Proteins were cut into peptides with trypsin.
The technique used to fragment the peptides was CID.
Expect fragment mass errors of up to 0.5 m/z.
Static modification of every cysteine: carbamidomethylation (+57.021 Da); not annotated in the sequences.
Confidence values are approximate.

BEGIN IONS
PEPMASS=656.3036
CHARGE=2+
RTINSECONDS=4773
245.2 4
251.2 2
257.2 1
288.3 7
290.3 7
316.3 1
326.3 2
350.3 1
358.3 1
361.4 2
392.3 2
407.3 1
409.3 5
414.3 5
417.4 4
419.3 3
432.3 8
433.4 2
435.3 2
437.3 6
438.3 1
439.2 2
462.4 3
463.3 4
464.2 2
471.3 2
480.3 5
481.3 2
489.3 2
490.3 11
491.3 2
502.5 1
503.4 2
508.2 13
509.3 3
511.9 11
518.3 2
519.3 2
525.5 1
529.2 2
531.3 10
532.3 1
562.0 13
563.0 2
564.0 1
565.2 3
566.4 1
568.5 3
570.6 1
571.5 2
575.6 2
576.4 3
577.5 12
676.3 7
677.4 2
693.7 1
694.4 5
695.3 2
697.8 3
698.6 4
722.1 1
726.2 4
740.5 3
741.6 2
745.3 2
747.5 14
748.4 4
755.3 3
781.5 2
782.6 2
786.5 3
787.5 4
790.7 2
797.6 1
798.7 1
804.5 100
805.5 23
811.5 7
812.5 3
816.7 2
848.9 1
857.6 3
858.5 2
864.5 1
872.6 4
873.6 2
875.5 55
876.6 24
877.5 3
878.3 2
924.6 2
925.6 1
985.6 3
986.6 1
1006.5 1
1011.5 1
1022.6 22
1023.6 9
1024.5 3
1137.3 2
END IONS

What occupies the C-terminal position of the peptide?
R, arginine.

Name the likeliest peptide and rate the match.
  TGMFAGESNELR [near certain]

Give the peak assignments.
804.5 -> y7 | 875.5 -> y8 | 876.6 -> y8 iso1 | 805.5 -> y7 iso1 | 1022.6 -> y9 | 747.5 -> y6 | 508.2 -> b5 | 577.5 -> y10^2+ | 490.3 -> b5-H2O | 511.9 -> y9^2+ | 531.3 -> y4 | 1023.6 -> y9 iso1 | 288.3 -> y2 | 290.3 -> b3 | 676.3 -> b7-H2O | 437.3 -> b4 | 480.3 -> a5 | 409.3 -> a4 | 694.4 -> b7 | 748.4 -> y6 iso1 | 417.4 -> y3 | 787.5 -> y7-NH3 | 509.3 -> b5 iso1 | 786.5 -> y7-H2O | 1024.5 -> b10 | 419.3 -> b4-H2O | 677.4 -> b7-H2O iso1 | 781.5 -> b8 | 491.3 -> b5-H2O iso1 | 695.3 -> b7 iso1 | 438.3 -> b4 iso1 | 532.3 -> y4 iso1